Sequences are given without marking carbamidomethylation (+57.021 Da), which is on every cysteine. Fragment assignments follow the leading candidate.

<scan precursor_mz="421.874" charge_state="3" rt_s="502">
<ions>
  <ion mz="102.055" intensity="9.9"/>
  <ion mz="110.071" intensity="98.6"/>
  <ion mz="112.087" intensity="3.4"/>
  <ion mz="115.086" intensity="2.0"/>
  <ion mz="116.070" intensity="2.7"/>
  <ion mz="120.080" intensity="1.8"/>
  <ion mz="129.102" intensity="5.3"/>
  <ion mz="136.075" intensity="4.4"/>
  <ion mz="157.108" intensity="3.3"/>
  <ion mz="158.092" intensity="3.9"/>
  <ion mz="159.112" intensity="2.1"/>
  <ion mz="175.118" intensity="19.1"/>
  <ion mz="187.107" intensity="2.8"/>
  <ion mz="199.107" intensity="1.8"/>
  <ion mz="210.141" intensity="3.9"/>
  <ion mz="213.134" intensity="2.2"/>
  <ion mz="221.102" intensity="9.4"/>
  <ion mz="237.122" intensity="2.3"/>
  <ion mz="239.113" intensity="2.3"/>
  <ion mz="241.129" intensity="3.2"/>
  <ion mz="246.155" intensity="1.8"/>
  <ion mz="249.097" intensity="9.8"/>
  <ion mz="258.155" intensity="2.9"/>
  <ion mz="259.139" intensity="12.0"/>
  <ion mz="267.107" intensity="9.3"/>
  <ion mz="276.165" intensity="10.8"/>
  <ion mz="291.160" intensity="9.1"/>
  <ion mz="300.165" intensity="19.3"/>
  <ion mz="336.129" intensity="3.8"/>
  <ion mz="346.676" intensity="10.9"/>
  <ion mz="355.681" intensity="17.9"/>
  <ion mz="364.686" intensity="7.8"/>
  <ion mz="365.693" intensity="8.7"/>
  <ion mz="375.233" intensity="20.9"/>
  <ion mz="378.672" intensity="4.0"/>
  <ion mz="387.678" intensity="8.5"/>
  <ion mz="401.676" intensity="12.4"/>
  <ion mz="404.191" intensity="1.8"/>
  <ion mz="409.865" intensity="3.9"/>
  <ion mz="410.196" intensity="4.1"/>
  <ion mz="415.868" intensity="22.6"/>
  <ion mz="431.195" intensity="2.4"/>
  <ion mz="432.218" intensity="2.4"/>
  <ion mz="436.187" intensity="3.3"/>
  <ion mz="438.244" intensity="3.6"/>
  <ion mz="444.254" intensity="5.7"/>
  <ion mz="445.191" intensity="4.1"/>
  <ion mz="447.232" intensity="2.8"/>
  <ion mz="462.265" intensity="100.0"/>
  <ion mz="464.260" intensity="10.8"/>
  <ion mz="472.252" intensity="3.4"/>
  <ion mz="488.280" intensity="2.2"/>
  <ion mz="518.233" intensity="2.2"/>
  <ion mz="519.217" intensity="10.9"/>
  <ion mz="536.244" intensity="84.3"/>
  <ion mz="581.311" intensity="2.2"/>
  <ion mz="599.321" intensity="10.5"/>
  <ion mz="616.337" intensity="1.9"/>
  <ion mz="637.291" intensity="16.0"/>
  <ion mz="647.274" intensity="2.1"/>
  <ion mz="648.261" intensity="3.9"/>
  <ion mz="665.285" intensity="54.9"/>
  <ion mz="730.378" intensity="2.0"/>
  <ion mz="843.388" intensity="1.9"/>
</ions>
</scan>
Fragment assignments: y1 +R 175.12; y2 +T 276.17; y3 +V 375.23; y4 +S 462.27; y5 +H 599.32; y5++ 300.17; y6++ +E 364.69; y7 +D 843.39; b2 +RT 258.16; b4 +YD 536.24; b5 +E 665.29; b6++ +H 401.68; b7++ +S 445.19; y1-H2O 157.11; y1-NH3 158.09; y2-NH3 259.14; y4-H2O 444.25; y5-H2O 581.31; y5-H2O++ 291.16; y6-H2O++ 355.68; b2-NH3 241.13; b3-NH3 404.19; b4-H2O 518.23; b4-NH3 519.22; b5-H2O 647.27; b5-NH3 648.26; b7-H2O++ 436.19; a5 637.29; precursor-H2O+++ 415.87; internal-SV-CO 159.11; internal-SV 187.11; internal-EH-CO 239.11; internal-EH-H2O 249.10; internal-EH 267.11; E immonium 102.06; H immonium 110.07; R-NH3 immonium 112.09; Y immonium 136.08
Best candidate: RTYDEHSVTR
Assignment confidence: 0.99
Could also be: nothing close
PTMs: none; Formula: C52H82N18O19; Calculated monoisotopic mass: 1262.6004 Da; Intensity explained: 85%; Bonds covered: 8 of 9; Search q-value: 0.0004; Precursor neutral mass: 1262.600 Da; Order not fixed by the main ion series: R1-T2

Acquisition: The sample is from Actinia fragacea. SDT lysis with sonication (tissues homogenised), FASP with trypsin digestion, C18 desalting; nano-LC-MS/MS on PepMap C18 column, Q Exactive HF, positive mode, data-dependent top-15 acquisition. The proteins had been digested by trypsin. Acquired on Q Exactive HF.